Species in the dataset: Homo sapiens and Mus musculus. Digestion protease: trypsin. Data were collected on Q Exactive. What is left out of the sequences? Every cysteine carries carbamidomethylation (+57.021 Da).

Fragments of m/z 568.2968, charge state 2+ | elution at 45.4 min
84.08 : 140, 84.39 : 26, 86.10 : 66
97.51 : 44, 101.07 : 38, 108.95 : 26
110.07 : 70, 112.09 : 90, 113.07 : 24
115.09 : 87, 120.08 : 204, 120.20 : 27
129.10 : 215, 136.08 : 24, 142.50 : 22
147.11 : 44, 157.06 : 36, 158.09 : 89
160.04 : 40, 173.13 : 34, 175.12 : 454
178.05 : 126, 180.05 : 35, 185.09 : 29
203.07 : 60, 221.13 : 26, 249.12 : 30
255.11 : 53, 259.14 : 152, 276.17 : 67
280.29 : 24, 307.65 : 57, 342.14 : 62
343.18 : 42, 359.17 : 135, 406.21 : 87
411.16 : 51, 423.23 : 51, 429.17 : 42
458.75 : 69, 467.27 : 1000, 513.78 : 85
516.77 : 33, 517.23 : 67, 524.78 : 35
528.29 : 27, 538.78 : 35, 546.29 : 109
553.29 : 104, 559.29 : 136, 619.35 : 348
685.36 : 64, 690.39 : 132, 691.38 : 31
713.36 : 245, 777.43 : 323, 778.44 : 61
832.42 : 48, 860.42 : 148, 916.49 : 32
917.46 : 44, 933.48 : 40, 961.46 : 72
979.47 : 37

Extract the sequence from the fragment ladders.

The precursor appears at m/z 568.2968 with charge 2+; its neutral mass is 1134.579 Da.

y series, read from the C-terminus, starting from water plus a proton (19.018):
y1 175.12: +156.10 = R
y2 276.17: +101.05 = T
y3 423.23: +147.06 = F
y5 619.35: +196.12 = a gap that could be P + V
y6 690.39: +71.04 = A
y7 777.43: +87.04 = S
Whole peptide (MH+) minus the last y ion: 358.16 = a gap of unknown composition

With a proton (1.007) as the starting point, the b ladder from the N-terminus reads:
b2 203.07: +202.06 = a gap that could be A + M, or D + S
b3 359.17: +156.10 = R
b5 517.23: +158.06 = a gap that could be A + S, or G + T
b7 713.36: +196.13 = a gap that could be P + V
b8 860.42: +147.06 = F
b9 961.46: +101.04 = T
From: last b ion; to: whole peptide (MH+ - H2O); difference: 156.12 = R

Combined: (202.06 Da)RSA(196.13 Da)FTR. These steps give only the mass of each gap.

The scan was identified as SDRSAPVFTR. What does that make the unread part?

202.06: SD, 202.059 by calculation
196.13: PV, 196.121 by calculation
Its calculated mass is 1134.578 Da, and the precursor gives 1134.579.

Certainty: 99%
Explained peaks:
m/z 112.09: immonium R-NH3
m/z 120.08: immonium F
m/z 158.09: y1-NH3+
m/z 175.12: y1+
m/z 203.07: b2+
m/z 221.13: FT-CO internal
m/z 249.12: FT internal
m/z 259.14: y2-NH3+
m/z 276.17: y2+
m/z 307.65: b6++
m/z 342.14: b3-NH3+
m/z 359.17: b3+
m/z 406.21: y3-NH3+
m/z 423.23: y3+
m/z 429.17: b4-NH3+
m/z 458.75: y8-NH3++
m/z 467.27: y8++
m/z 517.23: b5+
m/z 524.78: y9++
m/z 559.29: p-H2O++
m/z 619.35: y5+
m/z 685.36: a7+
m/z 690.39: y6+
m/z 713.36: b7+
m/z 777.43: y7+
m/z 832.42: a8+
m/z 860.42: b8+
m/z 916.49: y8-NH3+
m/z 933.48: a9+
m/z 961.46: b9+